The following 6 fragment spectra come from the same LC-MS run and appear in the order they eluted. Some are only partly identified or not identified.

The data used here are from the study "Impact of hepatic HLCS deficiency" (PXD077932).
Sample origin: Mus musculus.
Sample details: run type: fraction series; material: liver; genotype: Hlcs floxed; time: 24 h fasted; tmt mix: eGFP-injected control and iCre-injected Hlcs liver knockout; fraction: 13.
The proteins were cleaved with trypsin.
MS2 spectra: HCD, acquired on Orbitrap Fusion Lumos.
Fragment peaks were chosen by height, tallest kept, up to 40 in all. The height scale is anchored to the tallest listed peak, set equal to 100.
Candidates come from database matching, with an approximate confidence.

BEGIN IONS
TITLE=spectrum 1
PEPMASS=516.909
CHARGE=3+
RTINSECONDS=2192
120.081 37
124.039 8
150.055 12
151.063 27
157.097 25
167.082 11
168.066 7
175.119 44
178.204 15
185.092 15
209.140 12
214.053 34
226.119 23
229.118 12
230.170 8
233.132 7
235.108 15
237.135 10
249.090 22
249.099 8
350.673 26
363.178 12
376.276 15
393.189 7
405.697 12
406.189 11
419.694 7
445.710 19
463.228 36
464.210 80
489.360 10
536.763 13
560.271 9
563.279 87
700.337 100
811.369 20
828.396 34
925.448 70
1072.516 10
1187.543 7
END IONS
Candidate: TM(ox)LDFPQHVSSDR (confidence 0.99)
Molecular formula: C65H101N19O23S | Matched intensity: 75% | Bond coverage: 9 of 12 | Protein match: Neurolysin, mitochondrial (Nln, Q91YP2) | Observed mass: 1547.705 Da
Fragment matches: 175.119 is y1, 464.210 is y4, 563.279 is y5, 700.337 is y6, 350.673 is y6^2, 828.396 is y7, 925.448 is y8, 463.228 is y8^2, 1072.516 is y9, 536.763 is y9^2, 1187.543 is y10, 249.090 is b2, 811.369 is y7-NH3, 405.697 is y7-H2O^2, 406.189 is y7-NH3^2, 185.092 is b2-CH4SO, 560.271 is b5-CH4SO, 209.140 is int HV-CO, 226.119 is int PQ, 229.118 is int LD, 237.135 is int HV, 363.178 is int PQH, 120.081 is imm(F)

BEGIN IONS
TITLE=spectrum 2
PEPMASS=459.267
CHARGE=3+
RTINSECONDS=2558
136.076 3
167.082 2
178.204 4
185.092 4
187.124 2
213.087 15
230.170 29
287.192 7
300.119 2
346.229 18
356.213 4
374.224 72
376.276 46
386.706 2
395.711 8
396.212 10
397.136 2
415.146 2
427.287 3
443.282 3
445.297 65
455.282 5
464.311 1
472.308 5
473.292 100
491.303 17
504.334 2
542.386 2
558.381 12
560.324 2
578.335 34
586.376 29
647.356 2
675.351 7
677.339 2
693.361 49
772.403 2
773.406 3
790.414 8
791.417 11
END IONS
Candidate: (tmt)-GSVLPN(deam)SDK(tmt) (confidence 0.99)
Molecular formula: C54[13C]8H104N12[15N]2O20 | Matched intensity: 91% | Bond coverage: 8 of 8 | Protein match: Sterol carrier protein 2 (Scp2, P32020) | Observed mass: 1374.779 Da
Fragment matches: 376.276 is y1, 491.303 is y2, 578.335 is y3, 693.361 is y4, 790.414 is y5, 395.711 is y5^2, 287.192 is b1, 374.224 is b2, 473.292 is b3, 586.376 is b4, 560.324 is y3-H2O, 675.351 is y4-H2O, 772.403 is y5-H2O, 386.706 is y5-H2O^2, 356.213 is b2-H2O, 455.282 is b3-H2O, 346.229 is a2, 445.297 is a3, 558.381 is a4, 185.092 is int PN(deam)-CO, 213.087 is int PN(deam), 300.119 is int PN(deam)S, 415.146 is int PN(deam)SD, 230.170 is cleaved tag

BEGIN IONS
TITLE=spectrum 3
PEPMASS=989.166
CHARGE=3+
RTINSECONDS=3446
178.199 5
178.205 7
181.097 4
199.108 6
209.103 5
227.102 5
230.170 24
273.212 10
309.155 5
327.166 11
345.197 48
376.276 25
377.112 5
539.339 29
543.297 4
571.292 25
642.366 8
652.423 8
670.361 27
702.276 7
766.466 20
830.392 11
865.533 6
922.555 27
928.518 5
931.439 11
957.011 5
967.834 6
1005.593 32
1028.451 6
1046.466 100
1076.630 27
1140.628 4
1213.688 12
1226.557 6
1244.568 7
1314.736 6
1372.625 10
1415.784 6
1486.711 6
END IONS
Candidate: (tmt)-DPEVC(cam)TDPTQLTTHAM(ox)GVNIYK(tmt) selected as M+1 (confidence 0.99)
Molecular formula: C122[13C]8H208N30[15N]2O42S2 | Matched intensity: 92% | Bond coverage: 15 of 21 | Protein match: Large ribosomal subunit protein mL54 (Mrpl54, Q9CPW3) | Observed mass: 2964.476 Da (M+1 peak)
Fragment matches: 376.276 is y1, 539.339 is y2, 652.423 is y3, 766.466 is y4, 865.533 is y5, 922.555 is y6, 1140.628 is y8, 345.197 is b1, 571.292 is b3, 670.361 is b4, 830.392 is b5, 931.439 is b6, 1046.466 is b7, 1244.568 is b9, 1372.625 is b10, 1005.593 is y7-CH4SO, 1076.630 is y8-CH4SO, 1213.688 is y9-CH4SO, 1314.736 is y10-CH4SO, 1415.784 is y11-CH4SO, 1028.451 is b7-H2O, 1226.557 is b9-H2O, 543.297 is a3, 642.366 is a4, 181.097 is int PT-H2O, 199.108 is int PT, 209.103 is int HA, 227.102 is int PE, 309.155 is int PTQ-H2O, 327.166 is int PTQ, 377.112 is int C(cam)TD, 702.276 is int PEVC(cam)TD, 230.170 is cleaved tag

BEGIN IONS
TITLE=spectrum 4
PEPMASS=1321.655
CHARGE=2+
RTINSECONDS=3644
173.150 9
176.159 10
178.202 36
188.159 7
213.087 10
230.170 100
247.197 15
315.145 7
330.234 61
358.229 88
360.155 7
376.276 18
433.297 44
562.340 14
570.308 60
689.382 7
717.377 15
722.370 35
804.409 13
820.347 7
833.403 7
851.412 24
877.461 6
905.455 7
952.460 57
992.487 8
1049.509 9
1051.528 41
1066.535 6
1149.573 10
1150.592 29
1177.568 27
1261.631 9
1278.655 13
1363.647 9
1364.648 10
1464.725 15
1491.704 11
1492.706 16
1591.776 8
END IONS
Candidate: (tmt)-QPDFSTSGQWQVVTEC(cam)EGK(tmt) selected as M+1 (confidence 0.99)
Molecular formula: C109[13C]8H179N27[15N]2O38S | Matched intensity: 89% | Bond coverage: 17 of 18 | Protein match: Flavin-containing monooxygenase 5 (Fmo5, P97872) | Observed mass: 2641.295 Da (M+1 peak)
Fragment matches: 376.276 is y1, 433.297 is y2, 562.340 is y3, 722.370 is y4, 851.412 is y5, 952.460 is y6, 1051.528 is y7, 1150.592 is y8, 1278.655 is y9, 1464.725 is y10, 358.229 is b1, 570.308 is b3, 717.377 is b4, 804.409 is b5, 905.455 is b6, 992.487 is b7, 1049.509 is b8, 1177.568 is b9, 1363.647 is b10, 1491.704 is b11, 833.403 is y5-H2O, 1261.631 is y9-NH3, 330.234 is a1, 689.382 is a4, 877.461 is a6, 1149.573 is a9, 213.087 is int PD, 315.145 is int QW, 360.155 is int PDF, 230.170 is cleaved tag, 1364.648 is b10 13C, 1492.706 is b11 13C

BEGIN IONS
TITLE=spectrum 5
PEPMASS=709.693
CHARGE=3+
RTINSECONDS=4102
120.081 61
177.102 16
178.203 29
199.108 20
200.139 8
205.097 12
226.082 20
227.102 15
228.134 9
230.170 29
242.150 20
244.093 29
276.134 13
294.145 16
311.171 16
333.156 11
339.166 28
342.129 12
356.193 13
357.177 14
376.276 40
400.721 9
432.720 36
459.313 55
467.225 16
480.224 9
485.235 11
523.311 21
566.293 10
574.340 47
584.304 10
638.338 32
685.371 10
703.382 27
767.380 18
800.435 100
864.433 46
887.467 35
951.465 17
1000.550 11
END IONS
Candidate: ENLQVFGFQLSPEDM(ox)K(tmt) (confidence 0.99)
Molecular formula: C92[13C]4H148N21[15N]O30S | Matched intensity: 93% | Bond coverage: 10 of 15 | Protein match: Aldo-keto reductase family 1 member C13 (Akr1c13, Q8VC28) | Observed mass: 2126.057 Da
Fragment matches: 376.276 is y1, 523.311 is y2, 638.338 is y3, 767.380 is y4, 864.433 is y5, 432.720 is y5^2, 951.465 is y6, 244.093 is b2, 357.177 is b3, 485.235 is b4, 584.304 is b5, 459.313 is y2-CH4SO, 574.340 is y3-CH4SO, 703.382 is y4-CH4SO, 800.435 is y5-CH4SO, 400.721 is y5-CH4SO^2, 887.467 is y6-CH4SO, 1000.550 is y7-CH4SO, 226.082 is b2-H2O, 339.166 is b3-H2O, 467.225 is b4-H2O, 566.293 is b5-H2O, 177.102 is int FG-CO, 199.108 is int PE-CO, 200.139 is int NL-CO, 205.097 is int FG, 227.102 is int PE, 228.134 is int NL, 242.150 is int LQ, 276.134 is int FQ, 333.156 is int GFQ, 342.129 is int PED, 356.193 is int NLQ, 480.224 is int FGFQ, 120.081 is imm(F), 230.170 is cleaved tag

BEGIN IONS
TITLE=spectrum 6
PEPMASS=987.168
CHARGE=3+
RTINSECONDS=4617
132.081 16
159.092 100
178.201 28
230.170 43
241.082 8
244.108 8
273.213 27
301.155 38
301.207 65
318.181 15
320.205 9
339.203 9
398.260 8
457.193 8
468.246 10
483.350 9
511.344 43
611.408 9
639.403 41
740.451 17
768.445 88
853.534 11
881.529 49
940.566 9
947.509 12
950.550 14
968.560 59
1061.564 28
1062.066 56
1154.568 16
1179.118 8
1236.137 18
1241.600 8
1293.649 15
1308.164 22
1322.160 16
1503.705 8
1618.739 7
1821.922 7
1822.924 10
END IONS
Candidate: (tmt)-APLQELSPTEEEALRLDFSNN(deam)GWL (confidence 0.40); or (tmt)-APLQELSPTEEEALRLDFSN(deam)NGWL (confidence 0.30); or something else (confidence 0.30)
Observed mass: 2958.482 Da
Fragment matches (best match): 318.181 is y2, 301.207 is b1, 398.260 is b2, 511.344 is b3, 639.403 is b4, 768.445 is b5, 881.529 is b6, 968.560 is b7, 947.509 is b15^2, 1061.564 is b17^2, 950.550 is b7-H2O, 273.213 is a1, 483.350 is a3, 611.408 is a4, 740.451 is a5, 853.534 is a6, 940.566 is a7, 244.108 is int GW, 339.203 is int PLQ, 457.193 is int PTEE, 468.246 is int PLQE, 159.092 is imm(W), 230.170 is cleaved tag, 1062.066 is b17^2 13C